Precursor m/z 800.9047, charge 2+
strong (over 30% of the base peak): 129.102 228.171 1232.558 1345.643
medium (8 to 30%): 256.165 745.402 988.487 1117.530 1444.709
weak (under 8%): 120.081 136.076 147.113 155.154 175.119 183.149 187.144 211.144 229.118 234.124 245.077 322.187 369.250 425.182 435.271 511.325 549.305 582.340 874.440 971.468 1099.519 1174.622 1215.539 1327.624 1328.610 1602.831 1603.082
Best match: (cam)-VVLDENEYFLFR
Probability correct: 75%
Neutral mass: 1599.795 Da
What each peak is: y10 = 1345.643, a1 = 129.102, a2 = 228.171, y9 = 1232.558, y8 = 1117.530, b2 = 256.165, y7 = 988.487, y11 = 1444.709, y5 = 745.402, y1 = 175.119, y8-H2O = 1099.519, y4 = 582.340, Imm-F = 120.081, Imm-Y = 136.076, y3 = 435.271, y6 = 874.440, y2 = 322.187, y10-H2O = 1327.624, int. LD = 229.118, y10-NH3 = 1328.610, y9-NH3 = 1215.539, y7-NH3 = 971.468, b3 = 369.250, int. DE = 245.077

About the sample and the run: Material from Schistosoma mansoni was analysed. The proteins underwent trypsin digestion.